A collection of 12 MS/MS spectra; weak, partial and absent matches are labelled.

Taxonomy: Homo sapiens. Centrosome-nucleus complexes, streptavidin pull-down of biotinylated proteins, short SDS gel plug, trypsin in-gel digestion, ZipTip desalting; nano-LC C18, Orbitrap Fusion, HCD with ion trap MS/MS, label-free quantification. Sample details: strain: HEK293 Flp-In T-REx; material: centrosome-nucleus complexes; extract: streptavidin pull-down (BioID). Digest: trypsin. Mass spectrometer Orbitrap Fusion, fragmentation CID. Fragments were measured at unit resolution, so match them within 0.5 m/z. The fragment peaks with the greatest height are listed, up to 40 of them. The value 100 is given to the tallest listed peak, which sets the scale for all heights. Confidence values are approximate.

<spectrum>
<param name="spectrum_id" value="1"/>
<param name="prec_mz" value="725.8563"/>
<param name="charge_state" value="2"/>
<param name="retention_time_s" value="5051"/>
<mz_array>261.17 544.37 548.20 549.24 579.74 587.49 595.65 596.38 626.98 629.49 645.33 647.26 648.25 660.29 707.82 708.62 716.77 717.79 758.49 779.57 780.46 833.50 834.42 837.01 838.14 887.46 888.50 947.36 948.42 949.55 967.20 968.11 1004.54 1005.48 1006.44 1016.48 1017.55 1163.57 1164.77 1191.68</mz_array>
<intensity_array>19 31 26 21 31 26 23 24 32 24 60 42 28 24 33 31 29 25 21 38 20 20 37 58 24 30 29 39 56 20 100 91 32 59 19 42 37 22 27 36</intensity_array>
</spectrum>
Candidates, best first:
#1 ASEFEEDVGLLNK	0.90
Modified residues: none
Explained intensity: 17%
Bond coverage: 7 of 12
Specificity: one end was not made by the enzyme
Annotated peaks: {"261.17": "y2", "544.37": "y5", "647.26": "y11²⁺", "716.77": "prec-H2O²⁺", "758.49": "y7", "887.46": "y8", "1016.48": "y9", "1163.57": "y10"}

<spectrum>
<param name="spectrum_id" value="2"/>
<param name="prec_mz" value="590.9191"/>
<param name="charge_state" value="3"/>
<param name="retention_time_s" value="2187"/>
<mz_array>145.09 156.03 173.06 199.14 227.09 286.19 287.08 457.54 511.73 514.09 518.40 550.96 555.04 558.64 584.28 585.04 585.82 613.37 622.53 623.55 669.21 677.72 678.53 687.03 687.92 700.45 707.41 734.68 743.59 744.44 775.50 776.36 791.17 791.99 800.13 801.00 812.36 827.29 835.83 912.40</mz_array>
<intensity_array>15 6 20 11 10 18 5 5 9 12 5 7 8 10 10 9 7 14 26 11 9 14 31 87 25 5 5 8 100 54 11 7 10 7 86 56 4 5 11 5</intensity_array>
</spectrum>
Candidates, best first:
#1 TALLESDEHTC(cam)PTC(cam)H	0.99
Modified residues: carbamidomethylation on C11 and carbamidomethylation on C14
Explained intensity: 58%
Bond coverage: 9 of 14
Specificity: one end was not made by the enzyme
Annotated peaks: {"145.09": "a2", "156.03": "y1", "173.06": "b2", "286.19": "b3", "514.09": "y4", "613.37": "y10-H2O²⁺", "622.53": "y10²⁺", "677.72": "b12²⁺ or y11-H2O²⁺", "687.03": "y11²⁺", "743.59": "y12²⁺", "775.50": "y6", "776.36": "y6+i", "791.17": "y13-H2O²⁺", "800.13": "y13²⁺", "835.83": "y14²⁺", "912.40": "y7"}

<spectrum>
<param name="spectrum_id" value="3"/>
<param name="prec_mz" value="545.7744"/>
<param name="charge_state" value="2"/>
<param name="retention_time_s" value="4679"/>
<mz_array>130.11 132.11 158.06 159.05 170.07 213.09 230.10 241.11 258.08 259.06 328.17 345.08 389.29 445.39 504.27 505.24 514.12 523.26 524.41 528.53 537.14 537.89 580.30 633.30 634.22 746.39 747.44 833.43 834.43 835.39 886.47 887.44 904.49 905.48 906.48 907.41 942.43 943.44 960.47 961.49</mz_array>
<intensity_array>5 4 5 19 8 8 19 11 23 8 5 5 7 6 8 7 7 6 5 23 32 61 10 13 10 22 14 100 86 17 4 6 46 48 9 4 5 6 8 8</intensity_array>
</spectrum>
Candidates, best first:
#1 WASIEDLEK	0.99
Modified residues: none
Explained intensity: 46%
Bond coverage: 6 of 8
Specificity: one end was not made by the enzyme
Annotated peaks: {"130.11": "y1-NH3", "230.10": "a2", "241.11": "b2-NH3", "258.08": "b2", "328.17": "b3-NH3", "345.08": "b3", "389.29": "y3", "504.27": "y4", "537.14": "prec-H2O²⁺", "633.30": "y5", "746.39": "y6", "747.44": "y6+i", "833.43": "y7", "886.47": "y8-H2O", "887.44": "y8-NH3", "904.49": "y8"}

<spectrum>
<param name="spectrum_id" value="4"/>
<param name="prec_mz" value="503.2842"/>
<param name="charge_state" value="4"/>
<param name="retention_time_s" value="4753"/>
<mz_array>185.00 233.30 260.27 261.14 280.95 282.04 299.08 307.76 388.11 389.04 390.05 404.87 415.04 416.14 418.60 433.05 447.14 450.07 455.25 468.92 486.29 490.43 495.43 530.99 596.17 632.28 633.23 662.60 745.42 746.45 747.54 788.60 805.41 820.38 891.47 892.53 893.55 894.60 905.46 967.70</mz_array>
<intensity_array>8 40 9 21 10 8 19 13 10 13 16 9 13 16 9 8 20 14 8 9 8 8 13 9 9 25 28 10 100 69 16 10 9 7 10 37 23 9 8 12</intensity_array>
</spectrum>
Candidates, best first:
#1 (ac)-AAVVAKREGPPFISEAAVR	0.35
Annotated peaks: {"185.00": "b2", "416.14": "y4", "486.29": "y9-H2O²⁺", "495.43": "y9²⁺", "632.28": "y6", "633.23": "b12²⁺ or y18³⁺", "745.42": "y7", "892.53": "y8", "893.55": "y8+i"}

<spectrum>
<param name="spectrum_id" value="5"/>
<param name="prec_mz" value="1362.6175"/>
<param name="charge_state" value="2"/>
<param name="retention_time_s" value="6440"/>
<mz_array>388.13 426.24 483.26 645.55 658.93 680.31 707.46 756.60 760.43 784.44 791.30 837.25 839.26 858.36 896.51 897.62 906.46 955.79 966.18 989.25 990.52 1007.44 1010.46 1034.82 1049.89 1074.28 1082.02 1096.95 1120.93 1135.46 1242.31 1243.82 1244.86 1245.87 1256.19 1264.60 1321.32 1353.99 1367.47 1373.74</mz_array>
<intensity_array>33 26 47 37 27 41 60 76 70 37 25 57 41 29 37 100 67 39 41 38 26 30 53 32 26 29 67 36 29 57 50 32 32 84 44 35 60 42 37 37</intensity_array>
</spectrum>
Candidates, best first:
#1 ASGEDALDFTQESEPSYISDVGPPGR	0.90
Modified residues: none
Explained intensity: 28%
Bond coverage: 9 of 25
Specificity: one end was not made by the enzyme
Annotated peaks: {"426.24": "y4", "483.26": "y5", "784.44": "y8", "897.62": "y9", "906.46": "b9", "990.52": "b10-NH3", "1007.44": "b10", "1135.46": "b11", "1264.60": "b12", "1353.99": "prec-H2O²⁺", "1373.74": "y13"}

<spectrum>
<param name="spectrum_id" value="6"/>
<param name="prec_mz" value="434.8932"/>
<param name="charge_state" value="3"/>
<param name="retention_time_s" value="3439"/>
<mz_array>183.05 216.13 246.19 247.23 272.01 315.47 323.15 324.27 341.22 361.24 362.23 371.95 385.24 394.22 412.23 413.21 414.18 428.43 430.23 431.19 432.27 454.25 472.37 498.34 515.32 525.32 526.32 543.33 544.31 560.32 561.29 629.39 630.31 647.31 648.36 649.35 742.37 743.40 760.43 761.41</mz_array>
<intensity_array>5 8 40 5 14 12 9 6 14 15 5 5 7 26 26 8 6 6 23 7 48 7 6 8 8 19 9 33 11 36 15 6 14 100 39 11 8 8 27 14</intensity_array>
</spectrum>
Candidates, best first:
#1 EAASAILSQADAR	0.99
Modified residues: none
Explained intensity: 77%
Bond coverage: 7 of 12
Specificity: one end was not made by the enzyme
Annotated peaks: {"183.05": "b2-H2O", "246.19": "y2", "272.01": "b3 or b6²⁺", "341.22": "b4-H2O", "361.24": "y3", "362.23": "y3+i", "412.23": "b5-H2O", "413.21": "b5-H2O+i", "430.23": "b5", "431.19": "b5+i", "432.27": "y4", "525.32": "b6-H2O", "543.33": "b6", "544.31": "b6+i", "560.32": "y5", "561.29": "y5+i", "629.39": "y6-H2O", "630.31": "y6-NH3", "647.31": "y6", "648.36": "y6+i", "760.43": "y7", "761.41": "y7+i"}

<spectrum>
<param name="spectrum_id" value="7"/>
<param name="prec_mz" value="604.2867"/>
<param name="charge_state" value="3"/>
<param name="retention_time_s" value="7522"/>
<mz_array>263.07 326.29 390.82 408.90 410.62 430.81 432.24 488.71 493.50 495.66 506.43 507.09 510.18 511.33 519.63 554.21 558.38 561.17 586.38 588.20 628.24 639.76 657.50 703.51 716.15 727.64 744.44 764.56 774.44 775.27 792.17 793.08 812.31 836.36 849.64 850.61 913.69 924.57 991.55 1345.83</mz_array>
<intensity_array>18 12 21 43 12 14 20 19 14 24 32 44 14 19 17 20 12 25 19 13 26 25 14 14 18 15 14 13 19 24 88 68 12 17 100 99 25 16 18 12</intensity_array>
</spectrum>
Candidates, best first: none found

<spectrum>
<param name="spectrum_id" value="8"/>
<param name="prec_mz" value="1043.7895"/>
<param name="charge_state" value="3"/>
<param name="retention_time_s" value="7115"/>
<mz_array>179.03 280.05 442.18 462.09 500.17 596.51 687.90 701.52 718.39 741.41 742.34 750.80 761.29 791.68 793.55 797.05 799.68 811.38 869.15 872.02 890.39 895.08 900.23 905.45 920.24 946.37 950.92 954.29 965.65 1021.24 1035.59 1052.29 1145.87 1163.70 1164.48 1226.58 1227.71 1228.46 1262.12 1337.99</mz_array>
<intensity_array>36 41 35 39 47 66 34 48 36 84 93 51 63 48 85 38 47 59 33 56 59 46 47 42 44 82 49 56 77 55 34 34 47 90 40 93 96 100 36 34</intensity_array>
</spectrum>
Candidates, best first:
#1 VLNDLYTESQPGTEDLQPSDSGAMDVSTC(cam)	0.90
Modified residues: carbamidomethylation on C29
Explained intensity: 19%
Bond coverage: 8 of 28
Specificity: one end was not made by the enzyme
Annotated peaks: {"179.03": "y1", "280.05": "y2", "442.18": "b4", "718.39": "b6", "1035.59": "b9", "1145.87": "b21²⁺", "1163.70": "b10", "1226.58": "y12"}

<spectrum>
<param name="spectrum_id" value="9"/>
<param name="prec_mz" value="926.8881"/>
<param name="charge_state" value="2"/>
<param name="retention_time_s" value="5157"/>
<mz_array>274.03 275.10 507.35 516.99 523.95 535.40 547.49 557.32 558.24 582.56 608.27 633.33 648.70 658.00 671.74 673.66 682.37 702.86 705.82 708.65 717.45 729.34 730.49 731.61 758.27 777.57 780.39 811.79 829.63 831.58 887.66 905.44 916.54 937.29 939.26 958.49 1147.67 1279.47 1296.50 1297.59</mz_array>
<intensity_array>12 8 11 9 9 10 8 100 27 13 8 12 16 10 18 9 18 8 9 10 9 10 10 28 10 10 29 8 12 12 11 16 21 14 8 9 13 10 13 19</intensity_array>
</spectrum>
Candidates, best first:
#1 AFDEDEDDPYVPMRPG	0.60
Annotated peaks: {"557.32": "y5", "558.24": "y5+i", "916.54": "y8", "937.29": "b8", "1296.50": "b11"}

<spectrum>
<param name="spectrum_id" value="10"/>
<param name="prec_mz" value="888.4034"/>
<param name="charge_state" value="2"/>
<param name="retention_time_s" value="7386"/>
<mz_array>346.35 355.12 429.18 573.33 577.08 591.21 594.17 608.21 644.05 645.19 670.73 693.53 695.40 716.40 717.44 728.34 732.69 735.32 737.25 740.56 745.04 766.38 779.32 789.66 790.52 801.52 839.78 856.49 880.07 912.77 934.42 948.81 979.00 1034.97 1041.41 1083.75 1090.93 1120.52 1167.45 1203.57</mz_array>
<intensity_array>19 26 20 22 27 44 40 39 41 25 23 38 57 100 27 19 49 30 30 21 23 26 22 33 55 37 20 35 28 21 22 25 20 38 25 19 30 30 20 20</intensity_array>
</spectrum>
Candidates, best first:
#1 MGQLFSDYVGSPITC(cam)T	0.50
Annotated peaks: {"573.33": "y5-H2O", "577.08": "b5", "591.21": "y5", "735.32": "y7", "779.32": "b7", "1041.41": "b9", "1167.45": "b11-H2O"}

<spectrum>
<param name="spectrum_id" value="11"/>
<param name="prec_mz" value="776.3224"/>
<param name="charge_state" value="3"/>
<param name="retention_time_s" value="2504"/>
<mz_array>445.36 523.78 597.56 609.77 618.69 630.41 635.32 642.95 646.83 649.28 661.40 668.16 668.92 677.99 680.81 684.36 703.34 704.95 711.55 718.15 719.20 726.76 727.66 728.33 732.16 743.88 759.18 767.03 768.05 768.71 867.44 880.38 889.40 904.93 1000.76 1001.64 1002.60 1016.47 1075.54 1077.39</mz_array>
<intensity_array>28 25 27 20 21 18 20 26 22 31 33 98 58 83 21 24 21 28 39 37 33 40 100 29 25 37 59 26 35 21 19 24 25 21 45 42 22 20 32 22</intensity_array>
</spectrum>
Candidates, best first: no confident match

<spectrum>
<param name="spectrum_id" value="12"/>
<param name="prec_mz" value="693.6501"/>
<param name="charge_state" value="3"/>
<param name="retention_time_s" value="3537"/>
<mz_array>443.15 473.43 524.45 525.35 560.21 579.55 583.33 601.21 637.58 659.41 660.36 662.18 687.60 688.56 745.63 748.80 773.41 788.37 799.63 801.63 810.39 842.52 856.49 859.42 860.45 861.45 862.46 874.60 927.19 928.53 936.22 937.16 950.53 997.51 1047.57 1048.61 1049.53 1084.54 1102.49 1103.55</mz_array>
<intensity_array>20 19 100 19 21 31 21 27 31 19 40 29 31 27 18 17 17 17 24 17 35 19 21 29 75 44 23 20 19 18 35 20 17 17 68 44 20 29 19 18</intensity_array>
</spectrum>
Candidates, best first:
#1 VDVEESEASSSVSISHSASAT	0.90
Modified residues: none
Explained intensity: 32%
Bond coverage: 7 of 20
Specificity: one end was not made by the enzyme
Annotated peaks: {"443.15": "b4", "659.41": "b6", "660.36": "y7", "687.60": "prec-H2O³⁺", "773.41": "y8", "788.37": "b7", "859.42": "b8", "860.45": "y9", "861.45": "y9+i", "874.60": "y18-H2O²⁺", "936.22": "b19-H2O²⁺", "1102.49": "b11-H2O"}